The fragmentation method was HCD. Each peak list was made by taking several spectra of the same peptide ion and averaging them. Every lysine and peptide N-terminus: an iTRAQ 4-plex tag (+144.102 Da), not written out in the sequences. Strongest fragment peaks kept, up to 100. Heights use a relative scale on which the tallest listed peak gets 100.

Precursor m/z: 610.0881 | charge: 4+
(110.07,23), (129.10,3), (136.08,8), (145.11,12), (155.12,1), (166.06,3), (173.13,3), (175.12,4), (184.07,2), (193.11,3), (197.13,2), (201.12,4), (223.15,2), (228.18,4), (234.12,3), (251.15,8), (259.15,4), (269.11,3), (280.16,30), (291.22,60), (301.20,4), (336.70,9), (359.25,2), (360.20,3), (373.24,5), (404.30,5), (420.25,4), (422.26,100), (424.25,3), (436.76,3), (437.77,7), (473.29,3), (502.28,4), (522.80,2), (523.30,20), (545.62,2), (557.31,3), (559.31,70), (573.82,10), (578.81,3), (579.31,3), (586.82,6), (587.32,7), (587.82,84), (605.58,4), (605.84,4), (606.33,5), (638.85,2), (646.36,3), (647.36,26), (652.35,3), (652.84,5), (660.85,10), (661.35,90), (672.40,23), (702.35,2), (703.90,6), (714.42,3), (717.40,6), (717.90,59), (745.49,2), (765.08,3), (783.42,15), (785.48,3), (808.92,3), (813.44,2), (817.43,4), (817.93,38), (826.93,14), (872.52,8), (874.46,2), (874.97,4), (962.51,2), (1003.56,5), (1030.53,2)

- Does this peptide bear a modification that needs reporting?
  None.

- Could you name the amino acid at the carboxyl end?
  The residue is lysine (K).

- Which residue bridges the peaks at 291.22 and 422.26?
  The spacing comes out at 131.04. That corresponds to methionine (M), residue mass 131.04.

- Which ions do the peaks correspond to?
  {"y1 +K": 291.22, "y2 +M": 422.26, "y3 +H": 559.31, "y3²⁺": 280.16, "y4 +L": 672.40, "y4²⁺": 336.70, "y5 +I": 785.48, "y6 +S": 872.52, "y6²⁺": 436.76, "y7 +M": 1003.56, "y7²⁺": 502.28, "b1 +N": 259.15, "b2 +T": 360.20, "b3 +I": 473.29, "b4 +K": 745.49, "b4²⁺": 373.24, "b5²⁺ +E": 437.77, "b7²⁺ +GN": 523.30, "b8²⁺ +E": 587.82, "b9²⁺ +F": 661.35, "b10²⁺ +L": 717.90, "b11²⁺ +M": 783.42, "b12²⁺ +S": 826.93, "b8-H2O²⁺": 578.81, "b8-NH3²⁺": 579.31, "b9-H2O²⁺": 652.35, "b9-NH3²⁺": 652.84, "b12-H2O²⁺": 817.93, "b13-H2O²⁺": 874.46, "b13-NH3²⁺": 874.97, "precursor-H2O⁴⁺": 605.58, "precursor-NH3⁴⁺": 605.84, "int SI-CO": 173.13, "int SI": 201.12, "int LH-CO": 223.15, "int LH": 251.15, "int HM": 269.11, "imm H": 110.07, "cleaved tag": 145.11}

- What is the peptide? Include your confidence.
  NTIKEGNEFLMSILHMK
Posterior probability: 0.99

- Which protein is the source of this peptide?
  High molecular weight rhoptry protein 2 (RhopH2, C0H571), residues 86 to 102.